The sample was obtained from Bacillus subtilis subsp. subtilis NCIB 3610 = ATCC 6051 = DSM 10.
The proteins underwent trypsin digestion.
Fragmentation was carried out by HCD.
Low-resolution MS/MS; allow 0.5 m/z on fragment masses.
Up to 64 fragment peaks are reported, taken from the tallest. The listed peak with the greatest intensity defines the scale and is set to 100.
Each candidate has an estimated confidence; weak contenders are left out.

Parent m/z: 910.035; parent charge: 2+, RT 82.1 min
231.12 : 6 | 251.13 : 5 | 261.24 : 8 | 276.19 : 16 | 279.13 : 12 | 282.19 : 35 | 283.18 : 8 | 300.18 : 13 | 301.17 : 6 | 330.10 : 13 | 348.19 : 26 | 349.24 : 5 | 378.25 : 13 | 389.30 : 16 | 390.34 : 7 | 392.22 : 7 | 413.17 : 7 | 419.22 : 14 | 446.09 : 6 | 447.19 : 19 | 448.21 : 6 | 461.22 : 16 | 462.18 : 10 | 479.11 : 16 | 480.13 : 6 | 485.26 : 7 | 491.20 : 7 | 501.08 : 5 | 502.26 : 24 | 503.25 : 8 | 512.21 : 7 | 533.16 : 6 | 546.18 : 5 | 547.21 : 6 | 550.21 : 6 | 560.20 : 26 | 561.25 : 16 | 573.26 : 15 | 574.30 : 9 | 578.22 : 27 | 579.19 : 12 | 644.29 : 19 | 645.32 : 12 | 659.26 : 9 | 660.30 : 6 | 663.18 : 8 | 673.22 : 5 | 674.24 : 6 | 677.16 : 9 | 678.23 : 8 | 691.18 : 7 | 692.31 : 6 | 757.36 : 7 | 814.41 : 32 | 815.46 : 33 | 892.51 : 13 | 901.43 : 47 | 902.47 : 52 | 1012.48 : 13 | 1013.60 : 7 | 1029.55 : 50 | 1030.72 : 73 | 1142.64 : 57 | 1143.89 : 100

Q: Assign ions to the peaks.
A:
276.19	y2+
389.30	y3+
502.26	y4+
573.26	y5+
644.29	y6+
757.36	y7+
814.41	y8+
901.43	y9+
1029.55	y10+
1142.64	y11+
300.18	b3+
447.19	b4+
578.22	b5+
677.16	b6+
485.26	y4-NH3+
1012.48	y10-NH3+
282.19	b3-H2O+
560.20	b5-H2O+
659.26	b6-H2O+
419.22	a4+
550.21	a5+
448.21	b4+ isotope
503.25	y4+ isotope
579.19	b5+ isotope
1013.60	y10-NH3+ isotope

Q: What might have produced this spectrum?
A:
1) VSLFMVLQSGLAALLTR | confident

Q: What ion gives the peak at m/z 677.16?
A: m/z 677.16, ion b6+, the first 6 residues (VSLFMV), charge 1+.

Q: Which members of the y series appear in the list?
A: y2, y3, y4, y5, y6, y7, y8, y9, y10 and y11.

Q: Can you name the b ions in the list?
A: b3, b4, b5 and b6.